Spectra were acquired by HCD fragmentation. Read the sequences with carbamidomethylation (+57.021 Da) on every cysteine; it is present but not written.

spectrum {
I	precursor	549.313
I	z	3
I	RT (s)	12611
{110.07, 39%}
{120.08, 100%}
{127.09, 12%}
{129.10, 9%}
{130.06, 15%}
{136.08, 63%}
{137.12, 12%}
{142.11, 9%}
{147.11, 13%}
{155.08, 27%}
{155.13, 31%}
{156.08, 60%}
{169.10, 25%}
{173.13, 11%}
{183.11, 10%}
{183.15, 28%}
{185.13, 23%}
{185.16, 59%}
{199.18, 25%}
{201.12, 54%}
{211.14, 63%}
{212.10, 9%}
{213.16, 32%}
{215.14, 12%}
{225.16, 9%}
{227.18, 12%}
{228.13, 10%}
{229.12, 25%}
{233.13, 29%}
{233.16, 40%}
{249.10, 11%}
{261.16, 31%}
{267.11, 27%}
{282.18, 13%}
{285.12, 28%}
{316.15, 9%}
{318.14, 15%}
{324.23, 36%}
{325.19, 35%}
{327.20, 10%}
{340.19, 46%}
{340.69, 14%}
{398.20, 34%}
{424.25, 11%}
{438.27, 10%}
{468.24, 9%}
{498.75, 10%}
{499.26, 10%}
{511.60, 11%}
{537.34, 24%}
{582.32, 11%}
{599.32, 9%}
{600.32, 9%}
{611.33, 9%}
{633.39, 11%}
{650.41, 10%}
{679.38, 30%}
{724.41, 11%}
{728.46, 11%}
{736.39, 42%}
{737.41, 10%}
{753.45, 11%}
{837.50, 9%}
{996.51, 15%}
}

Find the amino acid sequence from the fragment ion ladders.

The precursor m/z of 549.313 at charge 3+ translates to a neutral mass of 1644.917 Da.

Take water plus a proton (19.018) as the start and read the y series from the C-terminus:
y1 156.08: +137.06 = H
y2 285.12: +129.04 = E
y3 398.20: +113.08 = L/I
y5 582.32: +184.12 = possibly A + L/I (order not shown)
y6 679.38: +97.06 = P
y7 736.39: +57.01 = G
y9 996.51: +260.12 = possibly L/I + M(+15.99), or P + Y (order not shown)
The last y ion falls 649.41 short of MH+, which corresponds to an unread stretch

Reading from the N-terminal end, the b series starts at a proton (1.007):
b2 213.16: +212.15 = possibly L/I + V (order not shown)
b3 327.20: +114.04 = N
b4 424.25: +97.05 = P
b5 537.34: +113.09 = L/I
b6 650.41: +113.07 = L/I

The steps fix [212.15]NPLL[260.12]GP[184.12]LEH, where a mass stands for residues that they leave open. L = Leu or Ile.

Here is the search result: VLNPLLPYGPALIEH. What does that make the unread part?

- VL: calculated 212.152, observed 212.15
- PY: calculated 260.116, observed 260.12
- AL: calculated 184.121, observed 184.12
Its calculated mass is 1644.924 Da, and the precursor gives 1644.917.

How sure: 0.99
Annotation: 110.07 = H immonium; 136.08 = Y immonium; 156.08 = y1; 185.16 = a2; 213.16 = b2; 267.11 = y2-18; 282.18 = internal PAL; 285.12 = y2; 318.14 = internal PYG; 324.23 = internal PLL; 325.19 = internal LNP; 327.20 = b3; 340.19 = y6^2; 398.20 = y3; 424.25 = b4; 438.27 = internal LNPL; 498.75 = y9^2; 499.26 = y9^2 isotope; 537.34 = b5; 582.32 = y5; 633.39 = b6-17; 650.41 = b6; 679.38 = y6; 736.39 = y7; 996.51 = y9